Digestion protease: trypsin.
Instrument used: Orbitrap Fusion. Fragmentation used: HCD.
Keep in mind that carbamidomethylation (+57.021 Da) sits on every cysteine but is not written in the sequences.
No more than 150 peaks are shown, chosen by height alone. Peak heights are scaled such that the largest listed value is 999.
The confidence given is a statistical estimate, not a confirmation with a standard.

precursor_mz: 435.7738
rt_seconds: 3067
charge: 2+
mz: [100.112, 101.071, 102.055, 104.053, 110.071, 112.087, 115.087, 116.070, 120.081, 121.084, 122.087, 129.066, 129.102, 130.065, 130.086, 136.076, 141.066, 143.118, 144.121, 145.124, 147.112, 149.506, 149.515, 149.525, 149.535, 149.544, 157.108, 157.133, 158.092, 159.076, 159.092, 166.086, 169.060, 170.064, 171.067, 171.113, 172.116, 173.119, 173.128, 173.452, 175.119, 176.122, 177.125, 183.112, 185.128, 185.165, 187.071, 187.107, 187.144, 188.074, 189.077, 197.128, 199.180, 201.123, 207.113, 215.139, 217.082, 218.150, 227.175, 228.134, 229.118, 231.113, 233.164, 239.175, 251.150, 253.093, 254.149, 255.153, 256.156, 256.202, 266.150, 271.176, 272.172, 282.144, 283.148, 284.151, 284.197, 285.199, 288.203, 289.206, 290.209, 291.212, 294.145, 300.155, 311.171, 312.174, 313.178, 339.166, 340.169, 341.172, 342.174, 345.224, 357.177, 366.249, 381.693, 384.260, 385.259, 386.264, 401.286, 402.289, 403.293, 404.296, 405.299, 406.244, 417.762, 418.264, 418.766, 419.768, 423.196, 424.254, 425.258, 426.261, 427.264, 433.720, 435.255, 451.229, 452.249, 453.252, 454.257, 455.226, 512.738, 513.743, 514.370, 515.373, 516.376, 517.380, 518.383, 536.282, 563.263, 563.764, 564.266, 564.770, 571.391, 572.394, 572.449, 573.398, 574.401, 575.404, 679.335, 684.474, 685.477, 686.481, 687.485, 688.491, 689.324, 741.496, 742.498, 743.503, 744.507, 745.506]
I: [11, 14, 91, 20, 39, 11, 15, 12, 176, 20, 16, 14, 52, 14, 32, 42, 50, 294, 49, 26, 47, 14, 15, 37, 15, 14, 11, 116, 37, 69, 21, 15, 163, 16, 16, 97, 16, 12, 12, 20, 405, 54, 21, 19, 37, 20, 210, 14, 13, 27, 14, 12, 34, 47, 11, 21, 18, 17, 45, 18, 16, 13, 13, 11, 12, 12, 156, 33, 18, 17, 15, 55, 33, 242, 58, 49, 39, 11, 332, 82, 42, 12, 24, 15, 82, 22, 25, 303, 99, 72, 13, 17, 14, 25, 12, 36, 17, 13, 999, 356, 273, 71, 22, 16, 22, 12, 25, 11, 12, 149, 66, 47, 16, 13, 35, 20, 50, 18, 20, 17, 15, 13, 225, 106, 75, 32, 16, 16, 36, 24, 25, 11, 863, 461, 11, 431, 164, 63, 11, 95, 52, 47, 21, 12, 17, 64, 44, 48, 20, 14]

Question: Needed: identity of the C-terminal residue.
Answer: R = arginine.

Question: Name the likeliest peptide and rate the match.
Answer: EGLGILLR
Probability: 99%
Could also be: n/a

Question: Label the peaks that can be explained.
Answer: y_1 175.12, y_2 288.20, y_3 401.29, y_4 514.37, y_5 571.39, y_6 684.47, y_7 741.50, b_2 187.07, b_3 300.16, b_4 357.18, y_1-H2O 157.11, y_1-NH3 158.09, y_2-NH3 271.18, y_3-NH3 384.26, b_2-H2O 169.06, b_3-H2O 282.14, b_4-H2O 339.17, b_5-H2O 452.25, a_1 102.06, a_2 159.08, internal-GL-CO 143.12, internal-GL 171.11, internal-IL-CO 199.18, internal-IL 227.18, internal-GLG 228.13, internal-LGI 284.20, immonium R-NH3 112.09, internal-GL-CO M+1 144.12, b_2-H2O M+1 170.06, internal-GL M+1 172.12, y_1 M+1 176.12, b_2 M+1 188.07, b_3-H2O M+1 283.15, internal-LGI M+1 285.20, y_2 M+1 289.21, b_4-H2O M+1 340.17, y_3 M+1 402.29, b_5-H2O M+1 453.25, y_4 M+1 515.37, y_4 M+2 516.38, y_4 M+3 517.38, y_5 M+1 572.39, y_6 M+1 685.48, y_6 M+2 686.48, y_6 M+3 687.49, y_7 M+1 742.50

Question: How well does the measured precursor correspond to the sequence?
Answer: With a calculated m/z of 435.7740, the error comes to -0.5 ppm.

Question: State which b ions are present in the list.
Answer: b2, b3 and b4.

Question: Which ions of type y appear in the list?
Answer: y1, y2, y3, y4, y5, y6 and y7.

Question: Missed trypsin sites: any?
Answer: No missed cleavages.